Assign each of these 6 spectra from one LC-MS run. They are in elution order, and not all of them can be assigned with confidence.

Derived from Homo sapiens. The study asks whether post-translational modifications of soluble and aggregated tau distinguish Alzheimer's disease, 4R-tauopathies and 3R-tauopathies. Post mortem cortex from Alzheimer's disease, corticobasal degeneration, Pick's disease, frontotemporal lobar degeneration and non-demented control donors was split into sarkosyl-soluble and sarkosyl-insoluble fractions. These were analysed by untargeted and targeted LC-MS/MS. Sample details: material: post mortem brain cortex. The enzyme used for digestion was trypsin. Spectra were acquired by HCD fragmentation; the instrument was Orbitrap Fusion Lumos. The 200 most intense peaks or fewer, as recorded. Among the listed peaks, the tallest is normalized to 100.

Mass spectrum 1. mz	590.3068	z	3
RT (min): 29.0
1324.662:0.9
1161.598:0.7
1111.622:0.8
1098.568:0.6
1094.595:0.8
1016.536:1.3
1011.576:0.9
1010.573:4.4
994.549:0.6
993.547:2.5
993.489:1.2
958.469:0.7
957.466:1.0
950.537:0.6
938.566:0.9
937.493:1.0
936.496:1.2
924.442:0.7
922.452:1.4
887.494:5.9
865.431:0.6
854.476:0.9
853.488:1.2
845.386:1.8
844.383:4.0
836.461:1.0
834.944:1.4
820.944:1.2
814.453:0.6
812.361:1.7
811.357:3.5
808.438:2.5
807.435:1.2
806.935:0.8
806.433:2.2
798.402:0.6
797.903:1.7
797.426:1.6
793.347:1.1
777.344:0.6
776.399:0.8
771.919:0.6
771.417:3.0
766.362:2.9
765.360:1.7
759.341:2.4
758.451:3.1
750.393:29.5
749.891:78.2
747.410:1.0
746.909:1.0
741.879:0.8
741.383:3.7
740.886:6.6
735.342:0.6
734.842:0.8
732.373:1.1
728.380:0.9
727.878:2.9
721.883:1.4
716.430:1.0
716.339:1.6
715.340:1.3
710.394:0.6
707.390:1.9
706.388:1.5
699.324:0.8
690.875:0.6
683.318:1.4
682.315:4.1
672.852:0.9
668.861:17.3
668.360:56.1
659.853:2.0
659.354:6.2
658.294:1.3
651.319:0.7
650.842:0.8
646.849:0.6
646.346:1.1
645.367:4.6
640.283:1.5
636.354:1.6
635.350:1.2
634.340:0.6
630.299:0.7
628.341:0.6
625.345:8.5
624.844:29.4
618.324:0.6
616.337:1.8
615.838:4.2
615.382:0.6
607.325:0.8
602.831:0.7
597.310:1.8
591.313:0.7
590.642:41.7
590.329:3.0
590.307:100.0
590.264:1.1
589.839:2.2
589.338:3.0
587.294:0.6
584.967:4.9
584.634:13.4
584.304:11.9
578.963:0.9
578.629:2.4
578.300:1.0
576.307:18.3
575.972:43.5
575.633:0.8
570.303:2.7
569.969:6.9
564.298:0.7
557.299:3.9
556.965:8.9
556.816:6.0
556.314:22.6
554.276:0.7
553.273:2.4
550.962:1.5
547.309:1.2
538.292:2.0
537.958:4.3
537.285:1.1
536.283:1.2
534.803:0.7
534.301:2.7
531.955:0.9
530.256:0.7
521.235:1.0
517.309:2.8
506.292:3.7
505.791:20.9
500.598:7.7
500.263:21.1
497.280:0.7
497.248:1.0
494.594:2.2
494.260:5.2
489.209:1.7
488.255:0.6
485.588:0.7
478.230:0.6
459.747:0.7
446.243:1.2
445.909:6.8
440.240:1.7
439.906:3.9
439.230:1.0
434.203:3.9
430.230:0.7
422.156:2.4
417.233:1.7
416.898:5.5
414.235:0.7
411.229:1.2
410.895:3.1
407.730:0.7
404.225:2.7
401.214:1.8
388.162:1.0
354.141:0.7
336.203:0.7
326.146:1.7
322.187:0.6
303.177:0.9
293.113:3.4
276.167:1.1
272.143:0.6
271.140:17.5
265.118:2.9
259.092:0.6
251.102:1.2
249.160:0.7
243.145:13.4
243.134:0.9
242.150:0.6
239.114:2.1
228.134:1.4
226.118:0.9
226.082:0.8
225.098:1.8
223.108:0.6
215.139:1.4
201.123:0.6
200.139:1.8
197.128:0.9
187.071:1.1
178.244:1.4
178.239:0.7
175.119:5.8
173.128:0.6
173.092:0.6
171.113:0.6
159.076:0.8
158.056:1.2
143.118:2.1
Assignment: [Carbamyl]-GGIYSHTPVSLGRPER - very likely, 85%; alternatively none of these - long shot, 15%
Matched intensity: 70%
Assigned peaks:
143.118: int GI-CO
158.056: b2
171.113: int GI
173.128: int SL-CO
175.119: y1
197.128: int PV
201.123: int SL
223.108: int YS-CO
225.098: int SH
239.114: int HT
243.145: a3
251.102: int YS
271.140: b3
272.143: b3 M+1
326.146: int SHT
388.162: int YSH
401.214: y3
407.730: y7^2+
434.203: b4
478.230: b9^2+
489.209: int YSHT
497.280: y9-NH3^2+
500.263: y13^3+
500.598: y13^3+ M+1
505.791: y9^2+
506.292: y9^2+ M+1
521.235: b5
537.958: y14^3+
538.292: y14^3+ M+1
547.309: y10-H2O^2+
556.314: y10^2+
556.816: y10^2+ M+1
556.965: y15^3+
557.299: y15^3+ M+1
584.304: precursor-H2O^3+
584.634: precursor-H2O^3+ M+1
584.967: precursor-H2O^3+ M+2
590.307: precursor^3+
590.642: precursor^3+ M+1
597.310: y5-NH3
615.838: y11-H2O^2+
616.337: y11-H2O^2+ M+1
624.844: y11^2+
625.345: y11^2+ M+1
630.299: a6
640.283: b6-H2O
658.294: b6
659.354: y12-H2O^2+
659.853: y12-H2O^2+ M+1
668.360: y12^2+
668.861: y12^2+ M+1
710.394: y6-NH3
740.886: y13-H2O^2+
741.383: y13-H2O^2+ M+1
741.879: y13-H2O^2+ M+2
749.891: y13^2+
750.393: y13^2+ M+1
759.341: b7
797.426: y7-NH3
797.903: b15^2+
798.402: b15^2+ M+1
806.433: y14^2+
806.935: y14^2+ M+1
807.435: y14^2+ M+2
814.453: y7
834.944: y15^2+
993.547: y9-NH3
994.549: y9-NH3 M+1
1010.573: y9
1011.576: y9 M+1
1094.595: y10-NH3
1111.622: y10

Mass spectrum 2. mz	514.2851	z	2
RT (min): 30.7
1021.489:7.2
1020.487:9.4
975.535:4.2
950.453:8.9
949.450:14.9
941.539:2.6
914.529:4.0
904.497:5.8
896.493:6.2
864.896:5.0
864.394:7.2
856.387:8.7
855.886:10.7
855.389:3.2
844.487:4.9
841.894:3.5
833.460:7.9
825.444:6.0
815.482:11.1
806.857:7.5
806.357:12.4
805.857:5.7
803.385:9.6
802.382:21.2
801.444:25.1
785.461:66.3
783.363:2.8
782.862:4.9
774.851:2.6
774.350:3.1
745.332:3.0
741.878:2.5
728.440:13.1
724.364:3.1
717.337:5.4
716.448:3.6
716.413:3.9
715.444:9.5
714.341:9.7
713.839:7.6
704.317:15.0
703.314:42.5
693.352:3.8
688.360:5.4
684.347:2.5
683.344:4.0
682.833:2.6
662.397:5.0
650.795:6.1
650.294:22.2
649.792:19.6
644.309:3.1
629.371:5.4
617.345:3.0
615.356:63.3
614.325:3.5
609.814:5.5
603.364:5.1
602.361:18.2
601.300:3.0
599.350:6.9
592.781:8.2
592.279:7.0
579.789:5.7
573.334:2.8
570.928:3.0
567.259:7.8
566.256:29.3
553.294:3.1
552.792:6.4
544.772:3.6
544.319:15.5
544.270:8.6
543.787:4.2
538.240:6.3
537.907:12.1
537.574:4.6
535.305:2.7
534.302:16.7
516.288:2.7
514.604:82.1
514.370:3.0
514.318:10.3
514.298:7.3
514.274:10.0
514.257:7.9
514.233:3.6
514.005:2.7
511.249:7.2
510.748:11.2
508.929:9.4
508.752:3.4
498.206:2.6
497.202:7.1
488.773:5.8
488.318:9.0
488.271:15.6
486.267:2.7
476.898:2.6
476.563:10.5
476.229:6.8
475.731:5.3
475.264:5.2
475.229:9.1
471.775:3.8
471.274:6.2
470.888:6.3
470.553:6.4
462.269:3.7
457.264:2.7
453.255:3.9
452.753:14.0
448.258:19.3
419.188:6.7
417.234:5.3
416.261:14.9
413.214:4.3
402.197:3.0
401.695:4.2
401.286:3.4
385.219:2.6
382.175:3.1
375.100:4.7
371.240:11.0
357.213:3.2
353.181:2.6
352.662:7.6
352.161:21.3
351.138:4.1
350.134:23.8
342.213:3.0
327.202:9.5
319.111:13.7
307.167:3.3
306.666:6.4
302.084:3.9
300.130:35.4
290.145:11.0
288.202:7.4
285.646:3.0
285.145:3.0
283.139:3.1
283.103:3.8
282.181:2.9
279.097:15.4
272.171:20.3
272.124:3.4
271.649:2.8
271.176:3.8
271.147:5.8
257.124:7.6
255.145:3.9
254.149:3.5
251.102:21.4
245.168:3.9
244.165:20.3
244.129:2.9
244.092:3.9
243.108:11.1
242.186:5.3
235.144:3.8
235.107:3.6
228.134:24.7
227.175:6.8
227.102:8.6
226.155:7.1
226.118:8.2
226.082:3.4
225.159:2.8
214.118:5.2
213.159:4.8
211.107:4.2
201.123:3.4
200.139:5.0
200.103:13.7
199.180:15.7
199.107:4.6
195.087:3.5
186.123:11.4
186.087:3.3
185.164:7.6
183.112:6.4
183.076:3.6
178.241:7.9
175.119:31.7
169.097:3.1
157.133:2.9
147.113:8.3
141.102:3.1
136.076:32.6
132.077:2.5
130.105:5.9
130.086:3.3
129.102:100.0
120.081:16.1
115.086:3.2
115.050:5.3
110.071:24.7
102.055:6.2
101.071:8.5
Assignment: [Carbamyl]-AQGIAQGAIR - very likely, 90%
Matched intensity: 16%
Assigned peaks:
101.071: imm(Q)
115.050: b1
175.119: y1
226.082: b2-NH3
243.108: b2
271.176: y2-NH3
283.103: b3-NH3
288.202: y2
300.130: b3
342.213: y3-NH3
385.219: a4
413.214: b4
416.261: y4
457.264: y9^2+
544.319: y5
615.356: y6
728.440: y7
785.461: y8
896.493: y9-NH3

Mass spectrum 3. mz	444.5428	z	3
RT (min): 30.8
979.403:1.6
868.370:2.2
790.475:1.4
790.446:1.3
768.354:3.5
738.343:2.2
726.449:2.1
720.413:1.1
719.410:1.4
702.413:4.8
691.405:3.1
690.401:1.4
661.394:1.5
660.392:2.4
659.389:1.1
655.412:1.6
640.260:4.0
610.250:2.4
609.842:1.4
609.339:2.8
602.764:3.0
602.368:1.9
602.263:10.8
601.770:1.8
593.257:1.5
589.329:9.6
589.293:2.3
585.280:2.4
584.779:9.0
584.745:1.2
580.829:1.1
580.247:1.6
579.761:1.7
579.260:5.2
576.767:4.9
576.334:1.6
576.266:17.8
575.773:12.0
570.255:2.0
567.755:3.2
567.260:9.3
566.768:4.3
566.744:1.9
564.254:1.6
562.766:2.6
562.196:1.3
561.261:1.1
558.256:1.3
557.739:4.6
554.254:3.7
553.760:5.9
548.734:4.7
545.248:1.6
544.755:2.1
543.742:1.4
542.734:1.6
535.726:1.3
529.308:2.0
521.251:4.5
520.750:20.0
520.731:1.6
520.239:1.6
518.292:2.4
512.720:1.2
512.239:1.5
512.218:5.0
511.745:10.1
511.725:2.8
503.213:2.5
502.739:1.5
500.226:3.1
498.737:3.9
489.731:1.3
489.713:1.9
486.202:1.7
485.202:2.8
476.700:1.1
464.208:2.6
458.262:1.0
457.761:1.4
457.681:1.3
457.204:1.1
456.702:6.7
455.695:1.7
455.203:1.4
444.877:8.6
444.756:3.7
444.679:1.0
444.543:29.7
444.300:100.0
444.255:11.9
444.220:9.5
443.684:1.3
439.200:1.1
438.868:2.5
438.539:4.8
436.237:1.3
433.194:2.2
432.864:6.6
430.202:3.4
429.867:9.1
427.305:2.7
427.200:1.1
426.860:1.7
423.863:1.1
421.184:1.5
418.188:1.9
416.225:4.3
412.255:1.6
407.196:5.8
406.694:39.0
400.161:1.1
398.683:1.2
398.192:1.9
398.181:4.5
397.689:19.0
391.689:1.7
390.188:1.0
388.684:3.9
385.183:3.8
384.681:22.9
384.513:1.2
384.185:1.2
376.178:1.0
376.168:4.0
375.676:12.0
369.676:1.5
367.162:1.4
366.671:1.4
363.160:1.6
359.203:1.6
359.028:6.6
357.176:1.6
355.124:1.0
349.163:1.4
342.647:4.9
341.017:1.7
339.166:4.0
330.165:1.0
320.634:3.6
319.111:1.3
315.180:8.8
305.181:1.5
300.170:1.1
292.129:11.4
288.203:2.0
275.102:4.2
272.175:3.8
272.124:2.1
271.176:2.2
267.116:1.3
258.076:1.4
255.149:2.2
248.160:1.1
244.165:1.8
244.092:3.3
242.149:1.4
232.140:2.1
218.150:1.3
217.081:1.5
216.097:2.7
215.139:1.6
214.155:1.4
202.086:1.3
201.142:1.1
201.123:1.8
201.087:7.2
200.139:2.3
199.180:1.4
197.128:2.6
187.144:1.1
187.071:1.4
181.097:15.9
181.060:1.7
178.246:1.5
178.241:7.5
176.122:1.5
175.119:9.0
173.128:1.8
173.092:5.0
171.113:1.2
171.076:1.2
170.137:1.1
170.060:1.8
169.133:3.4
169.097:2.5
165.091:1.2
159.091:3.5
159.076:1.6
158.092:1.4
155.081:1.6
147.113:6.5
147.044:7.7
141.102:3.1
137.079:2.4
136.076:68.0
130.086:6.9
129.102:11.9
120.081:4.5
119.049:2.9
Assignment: not identified

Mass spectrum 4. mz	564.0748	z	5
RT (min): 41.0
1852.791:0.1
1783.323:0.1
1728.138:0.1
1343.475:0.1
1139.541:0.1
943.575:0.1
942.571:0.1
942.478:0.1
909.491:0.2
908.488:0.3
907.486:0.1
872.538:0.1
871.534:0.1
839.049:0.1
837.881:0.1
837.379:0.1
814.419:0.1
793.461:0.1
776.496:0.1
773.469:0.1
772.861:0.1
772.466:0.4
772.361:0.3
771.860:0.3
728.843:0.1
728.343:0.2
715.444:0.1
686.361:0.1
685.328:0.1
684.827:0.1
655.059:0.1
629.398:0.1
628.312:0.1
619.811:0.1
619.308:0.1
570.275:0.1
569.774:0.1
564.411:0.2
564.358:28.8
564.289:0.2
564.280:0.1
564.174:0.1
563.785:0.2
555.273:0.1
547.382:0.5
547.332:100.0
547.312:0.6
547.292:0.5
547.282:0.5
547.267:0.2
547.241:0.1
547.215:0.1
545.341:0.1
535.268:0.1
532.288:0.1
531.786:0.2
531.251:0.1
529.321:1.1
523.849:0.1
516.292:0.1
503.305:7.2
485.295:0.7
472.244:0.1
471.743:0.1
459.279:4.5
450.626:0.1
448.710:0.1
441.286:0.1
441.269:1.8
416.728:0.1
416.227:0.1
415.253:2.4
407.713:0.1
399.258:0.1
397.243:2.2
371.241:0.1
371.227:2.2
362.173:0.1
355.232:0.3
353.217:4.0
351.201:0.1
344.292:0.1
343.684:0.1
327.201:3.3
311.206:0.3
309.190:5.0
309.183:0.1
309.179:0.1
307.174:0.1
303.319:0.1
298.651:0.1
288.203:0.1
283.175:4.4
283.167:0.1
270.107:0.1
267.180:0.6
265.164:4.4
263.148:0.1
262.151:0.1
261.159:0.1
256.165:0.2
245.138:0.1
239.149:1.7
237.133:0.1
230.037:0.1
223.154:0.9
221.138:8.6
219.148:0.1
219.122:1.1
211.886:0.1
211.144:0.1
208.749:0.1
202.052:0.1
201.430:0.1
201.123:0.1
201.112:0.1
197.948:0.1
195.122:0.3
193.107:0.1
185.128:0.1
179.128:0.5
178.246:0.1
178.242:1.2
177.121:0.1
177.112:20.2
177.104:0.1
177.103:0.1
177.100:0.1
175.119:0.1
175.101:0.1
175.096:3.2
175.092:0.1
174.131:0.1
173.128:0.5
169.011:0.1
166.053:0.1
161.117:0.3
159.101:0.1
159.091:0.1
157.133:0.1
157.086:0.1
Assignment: unassigned

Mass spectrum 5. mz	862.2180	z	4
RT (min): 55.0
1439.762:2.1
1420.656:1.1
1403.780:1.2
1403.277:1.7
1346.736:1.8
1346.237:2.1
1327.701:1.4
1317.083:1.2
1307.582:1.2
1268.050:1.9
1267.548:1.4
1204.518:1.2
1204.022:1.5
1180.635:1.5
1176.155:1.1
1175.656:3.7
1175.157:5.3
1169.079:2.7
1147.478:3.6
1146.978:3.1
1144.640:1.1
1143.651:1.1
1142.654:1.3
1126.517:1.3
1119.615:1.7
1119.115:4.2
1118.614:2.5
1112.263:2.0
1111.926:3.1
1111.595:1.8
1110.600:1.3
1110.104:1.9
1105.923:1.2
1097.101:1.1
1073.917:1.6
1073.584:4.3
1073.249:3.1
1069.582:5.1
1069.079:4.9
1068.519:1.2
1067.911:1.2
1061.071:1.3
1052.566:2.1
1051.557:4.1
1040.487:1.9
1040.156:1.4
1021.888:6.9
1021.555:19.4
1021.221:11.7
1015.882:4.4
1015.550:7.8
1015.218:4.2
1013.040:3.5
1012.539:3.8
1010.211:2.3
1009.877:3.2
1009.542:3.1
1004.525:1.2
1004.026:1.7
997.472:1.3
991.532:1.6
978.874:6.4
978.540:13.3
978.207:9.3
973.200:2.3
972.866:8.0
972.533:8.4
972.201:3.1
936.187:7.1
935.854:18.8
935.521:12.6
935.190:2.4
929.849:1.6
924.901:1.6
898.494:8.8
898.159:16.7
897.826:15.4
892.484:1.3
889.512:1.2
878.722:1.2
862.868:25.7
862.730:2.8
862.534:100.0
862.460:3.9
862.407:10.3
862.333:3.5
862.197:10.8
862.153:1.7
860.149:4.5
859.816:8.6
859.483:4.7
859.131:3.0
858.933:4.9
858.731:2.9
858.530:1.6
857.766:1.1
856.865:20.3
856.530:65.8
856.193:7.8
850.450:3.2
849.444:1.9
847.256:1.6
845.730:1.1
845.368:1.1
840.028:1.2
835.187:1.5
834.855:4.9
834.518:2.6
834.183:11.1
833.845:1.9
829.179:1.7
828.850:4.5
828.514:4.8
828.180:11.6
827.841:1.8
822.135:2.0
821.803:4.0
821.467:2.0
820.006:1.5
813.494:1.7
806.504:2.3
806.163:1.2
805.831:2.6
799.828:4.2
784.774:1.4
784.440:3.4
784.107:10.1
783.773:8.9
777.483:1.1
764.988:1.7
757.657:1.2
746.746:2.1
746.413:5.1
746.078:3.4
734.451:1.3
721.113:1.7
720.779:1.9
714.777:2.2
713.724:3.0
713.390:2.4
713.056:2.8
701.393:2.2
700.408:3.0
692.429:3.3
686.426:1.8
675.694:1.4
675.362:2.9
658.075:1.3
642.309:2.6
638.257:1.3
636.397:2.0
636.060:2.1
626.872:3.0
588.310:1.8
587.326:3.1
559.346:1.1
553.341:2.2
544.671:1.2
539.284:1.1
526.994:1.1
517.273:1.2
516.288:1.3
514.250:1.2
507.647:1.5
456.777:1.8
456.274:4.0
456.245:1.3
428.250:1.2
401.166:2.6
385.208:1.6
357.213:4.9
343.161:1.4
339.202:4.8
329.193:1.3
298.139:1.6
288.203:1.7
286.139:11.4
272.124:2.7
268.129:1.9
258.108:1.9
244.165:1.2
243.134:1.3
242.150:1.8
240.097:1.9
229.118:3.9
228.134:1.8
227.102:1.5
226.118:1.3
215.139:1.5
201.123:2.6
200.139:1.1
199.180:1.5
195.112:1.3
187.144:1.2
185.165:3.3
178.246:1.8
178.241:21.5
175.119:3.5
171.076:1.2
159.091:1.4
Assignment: IDGVEQLN[Deamidated]NILVIGMTNRPDLIDEALLRPGR - toss-up, 55%; alternatively IDGVEQLNN[Deamidated]ILVIGMTNRPDLIDEALLRPGR - toss-up, 40%
Assigned peaks for the first candidate:
175.119: y1
201.123: a2
229.118: b2
268.129: b3-H2O
272.124: int DGV
286.139: b3
329.193: y3
343.161: int LN[Deamidated]N
357.213: a4
385.208: b4
401.166: int DGVE
456.245: int LN[Deamidated]NI
456.274: y8^2+
456.777: y8^2+ M+1
514.250: b5
626.872: y11^2+
642.309: b6
675.362: y18^3+
675.694: y18^3+ M+1
713.056: y19^3+
713.390: y19^3+ M+1
713.724: y19^3+ M+2
746.078: y20^3+
746.413: y20^3+ M+1
746.746: y20^3+ M+2
783.773: y21^3+
784.107: y21^3+ M+1
784.440: y21^3+ M+2
784.774: y21^3+ M+3
821.467: y22^3+
821.803: y22^3+ M+1
822.135: y22^3+ M+2
859.483: y23^3+
859.816: y23^3+ M+1
860.149: y23^3+ M+2
897.826: y24^3+
898.159: y24^3+ M+1
898.494: y24^3+ M+2
935.521: y25^3+
935.854: y25^3+ M+1
936.187: y25^3+ M+2
978.207: y26^3+
978.540: y26^3+ M+1
978.874: y26^3+ M+2
1004.026: y18-NH3^2+
1004.525: y18-NH3^2+ M+1
1009.542: y9-NH3
1012.539: y18^2+
1013.040: y18^2+ M+1
1021.221: y27^3+
1021.555: y27^3+ M+1
1021.888: y27^3+ M+2
1069.079: y19^2+
1069.582: y19^2+ M+1
1073.249: y29^3+
1073.584: y29^3+ M+1
1073.917: y29^3+ M+2
1110.104: y20-NH3^2+
1110.600: y20-NH3^2+ M+1
1111.595: y30^3+
1111.926: y30^3+ M+1
1112.263: y30^3+ M+2
1118.614: y20^2+
1119.115: y20^2+ M+1
1119.615: y20^2+ M+2
1175.157: y21^2+
1175.656: y21^2+ M+1
1176.155: y21^2+ M+2
1346.237: y24^2+
1346.736: y24^2+ M+1

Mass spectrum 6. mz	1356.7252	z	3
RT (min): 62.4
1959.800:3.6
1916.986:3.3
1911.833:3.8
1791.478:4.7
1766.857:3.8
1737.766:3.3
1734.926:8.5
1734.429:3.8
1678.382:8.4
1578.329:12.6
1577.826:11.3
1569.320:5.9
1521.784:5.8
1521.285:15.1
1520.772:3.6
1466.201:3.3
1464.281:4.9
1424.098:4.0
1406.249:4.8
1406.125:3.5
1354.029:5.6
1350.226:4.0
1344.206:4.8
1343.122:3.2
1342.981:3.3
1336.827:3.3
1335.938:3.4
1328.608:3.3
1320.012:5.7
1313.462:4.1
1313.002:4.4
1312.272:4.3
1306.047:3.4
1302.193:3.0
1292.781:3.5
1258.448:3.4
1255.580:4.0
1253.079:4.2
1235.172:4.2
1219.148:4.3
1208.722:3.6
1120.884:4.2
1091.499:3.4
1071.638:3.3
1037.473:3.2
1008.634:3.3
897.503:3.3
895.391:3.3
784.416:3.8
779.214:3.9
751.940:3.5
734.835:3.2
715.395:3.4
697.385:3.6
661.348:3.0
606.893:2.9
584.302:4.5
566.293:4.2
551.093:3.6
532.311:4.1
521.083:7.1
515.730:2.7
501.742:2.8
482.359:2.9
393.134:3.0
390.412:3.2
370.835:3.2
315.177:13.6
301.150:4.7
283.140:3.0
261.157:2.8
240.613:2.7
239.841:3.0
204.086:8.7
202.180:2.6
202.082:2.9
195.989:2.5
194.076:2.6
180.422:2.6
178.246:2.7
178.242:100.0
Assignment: NSVTSLLSIINDLLEQLGQLDTVDLN[Deamidated]KLNEIEGTLNK - toss-up, 40%; alternatively NSVTSLLSIINDLLEQLGQLDTVDLNKLN[Deamidated]EIEGTLNK - long shot, 35%; alternatively none of these - long shot, 25%
Assigned peaks for the first candidate:
202.082: b2
261.157: y2
283.140: b3-H2O
301.150: b3
532.311: y5
584.302: b6-H2O
661.348: y6
697.385: b7-H2O
715.395: b7
784.416: b8-H2O
897.503: b9-H2O
1406.249: y25^2+
1520.772: y27^2+
1916.986: y17